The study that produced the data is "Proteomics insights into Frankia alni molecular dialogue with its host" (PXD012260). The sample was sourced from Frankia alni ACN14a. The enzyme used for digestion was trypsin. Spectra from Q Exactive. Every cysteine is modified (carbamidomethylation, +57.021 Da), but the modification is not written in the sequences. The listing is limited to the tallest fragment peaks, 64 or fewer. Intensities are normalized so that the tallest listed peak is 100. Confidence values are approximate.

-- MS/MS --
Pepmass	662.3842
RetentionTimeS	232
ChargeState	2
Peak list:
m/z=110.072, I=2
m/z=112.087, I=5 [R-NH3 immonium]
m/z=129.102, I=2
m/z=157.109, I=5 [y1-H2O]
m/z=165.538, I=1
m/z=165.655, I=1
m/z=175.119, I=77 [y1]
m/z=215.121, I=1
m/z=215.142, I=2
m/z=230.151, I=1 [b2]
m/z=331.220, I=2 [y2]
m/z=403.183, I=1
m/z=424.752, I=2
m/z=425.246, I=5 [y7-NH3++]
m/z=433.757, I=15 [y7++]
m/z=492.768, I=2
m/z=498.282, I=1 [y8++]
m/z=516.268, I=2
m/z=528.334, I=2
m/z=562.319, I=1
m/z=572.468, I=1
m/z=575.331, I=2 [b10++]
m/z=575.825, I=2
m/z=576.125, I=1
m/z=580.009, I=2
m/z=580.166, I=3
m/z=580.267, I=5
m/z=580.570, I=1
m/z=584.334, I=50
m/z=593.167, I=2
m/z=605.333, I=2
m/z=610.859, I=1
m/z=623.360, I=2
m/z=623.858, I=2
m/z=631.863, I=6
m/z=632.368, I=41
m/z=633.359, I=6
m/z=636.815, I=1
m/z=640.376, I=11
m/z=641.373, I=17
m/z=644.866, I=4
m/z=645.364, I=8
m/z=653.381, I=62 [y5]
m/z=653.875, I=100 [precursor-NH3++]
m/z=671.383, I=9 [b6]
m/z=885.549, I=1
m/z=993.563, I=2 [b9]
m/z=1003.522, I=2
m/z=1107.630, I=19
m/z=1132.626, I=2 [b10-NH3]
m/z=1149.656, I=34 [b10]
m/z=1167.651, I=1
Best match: TKVEGRPPQRR
Posterior probability: 0.95
Mods: none
Molecular formula: C55H98N22O16
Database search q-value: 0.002
Protein's organism: Frankia alni
Neutral mass: 1322.754 Da